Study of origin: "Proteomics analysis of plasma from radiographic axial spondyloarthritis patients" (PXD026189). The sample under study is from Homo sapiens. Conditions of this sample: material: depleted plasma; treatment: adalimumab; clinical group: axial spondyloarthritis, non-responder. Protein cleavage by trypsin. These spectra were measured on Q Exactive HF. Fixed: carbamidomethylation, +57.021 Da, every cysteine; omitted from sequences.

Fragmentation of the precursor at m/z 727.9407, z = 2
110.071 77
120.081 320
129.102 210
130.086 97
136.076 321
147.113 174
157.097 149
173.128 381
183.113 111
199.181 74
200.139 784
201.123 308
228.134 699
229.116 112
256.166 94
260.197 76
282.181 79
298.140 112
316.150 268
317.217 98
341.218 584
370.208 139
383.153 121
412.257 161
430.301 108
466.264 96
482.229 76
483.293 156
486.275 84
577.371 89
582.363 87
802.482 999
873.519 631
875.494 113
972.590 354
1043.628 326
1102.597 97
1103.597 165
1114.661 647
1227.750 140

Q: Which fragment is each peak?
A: 802.482: y8, 200.139: a2, 228.134: b2, 1114.661: y12, 873.519: y9, 341.218: b3, 972.590: y10, 1043.628: y11, 120.081: imm(F), 129.102: y1-H2O, 147.113: y1, 412.257: b4, 483.293: b5, 1227.750: y13, 430.301: y4, 317.217: y3, 130.086: y1-NH3, 466.264: b5-NH3, 256.166: int(IAA), 577.371: y5, 582.363: b6, 486.275: int(PGAFL), 260.197: y2

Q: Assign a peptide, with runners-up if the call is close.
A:
1. NLIAAVAPGAFLGLK	0.99